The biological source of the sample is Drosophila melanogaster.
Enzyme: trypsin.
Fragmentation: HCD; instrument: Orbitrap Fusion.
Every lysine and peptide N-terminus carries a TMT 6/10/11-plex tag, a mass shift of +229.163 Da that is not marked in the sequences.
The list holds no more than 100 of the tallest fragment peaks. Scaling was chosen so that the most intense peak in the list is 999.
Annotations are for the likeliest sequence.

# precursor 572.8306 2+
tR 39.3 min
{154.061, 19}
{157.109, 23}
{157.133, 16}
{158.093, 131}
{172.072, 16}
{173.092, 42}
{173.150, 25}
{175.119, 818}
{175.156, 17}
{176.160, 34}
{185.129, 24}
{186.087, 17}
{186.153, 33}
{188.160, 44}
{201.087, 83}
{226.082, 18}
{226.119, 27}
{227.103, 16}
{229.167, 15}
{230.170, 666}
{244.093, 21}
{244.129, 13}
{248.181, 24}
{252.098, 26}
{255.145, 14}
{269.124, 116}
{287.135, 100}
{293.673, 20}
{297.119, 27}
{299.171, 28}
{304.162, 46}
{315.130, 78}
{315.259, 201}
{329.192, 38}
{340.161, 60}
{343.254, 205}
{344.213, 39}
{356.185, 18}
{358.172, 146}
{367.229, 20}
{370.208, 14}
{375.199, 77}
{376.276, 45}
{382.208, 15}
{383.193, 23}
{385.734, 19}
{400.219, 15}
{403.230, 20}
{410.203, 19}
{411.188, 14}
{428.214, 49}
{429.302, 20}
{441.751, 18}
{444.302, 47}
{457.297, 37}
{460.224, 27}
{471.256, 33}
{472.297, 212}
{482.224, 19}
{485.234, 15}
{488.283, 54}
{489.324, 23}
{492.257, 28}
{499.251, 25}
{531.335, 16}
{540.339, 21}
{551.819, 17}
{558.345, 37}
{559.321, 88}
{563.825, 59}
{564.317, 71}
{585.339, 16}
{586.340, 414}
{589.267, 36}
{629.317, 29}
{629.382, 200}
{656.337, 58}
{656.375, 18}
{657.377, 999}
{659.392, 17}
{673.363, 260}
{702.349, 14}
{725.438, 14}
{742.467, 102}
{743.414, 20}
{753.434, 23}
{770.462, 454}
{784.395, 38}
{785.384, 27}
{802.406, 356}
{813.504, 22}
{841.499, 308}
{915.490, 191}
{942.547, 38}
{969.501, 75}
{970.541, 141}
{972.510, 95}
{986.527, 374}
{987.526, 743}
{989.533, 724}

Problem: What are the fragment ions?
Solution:
  657.377 b4
  175.119 y1
  230.170 cleaved tag
  770.462 b5
  586.340 b3
  802.406 y7
  841.499 b6
  673.363 y6
  472.297 b2
  343.254 b1
  315.259 a1
  629.382 a4
  358.172 y3-NH3
  970.541 b7
  158.093 y1-NH3
  742.467 a5
  287.135 y2-NH3
  559.321 y5
  201.087 int. AE
  315.130 int. ENA
  375.199 y3
  564.317 precursor-NH3^2
  563.825 precursor-H2O^2
  656.337 y6-NH3
  488.283 y4
  428.214 int. ENAI
  444.302 a2
  304.162 y2
  173.092 int. AE-CO
  942.547 a7
  784.395 y7-H2O
  558.345 a3
  471.256 y4-NH3
  299.171 int. NAI
  785.384 y7-NH3
  297.119 int. ENA-H2O
  185.129 int. AI
  753.434 b5-NH3
  157.109 y1-H2O
  813.504 a6
  244.093 int. EN
  226.082 int. EN-H2O
  186.087 int. NA
  157.133 int. AI-CO
  370.208 int. NAIA

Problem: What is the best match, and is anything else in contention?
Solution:
* IENAIAER 99%

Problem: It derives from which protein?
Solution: Eukaryotic translation initiation factor 3 subunit A (eIF3a, Q9VN25), residues 736 to 743.

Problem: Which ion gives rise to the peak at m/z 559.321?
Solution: m/z 559.321 is assigned as y5, that is, the last 5 residues (AIAER), charge 1+.

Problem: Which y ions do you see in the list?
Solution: y1, y2, y3, y4, y5, y6 and y7.

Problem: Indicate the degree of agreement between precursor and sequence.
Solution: Since the calculated m/z is 572.8298, the error works out to +1.4 ppm.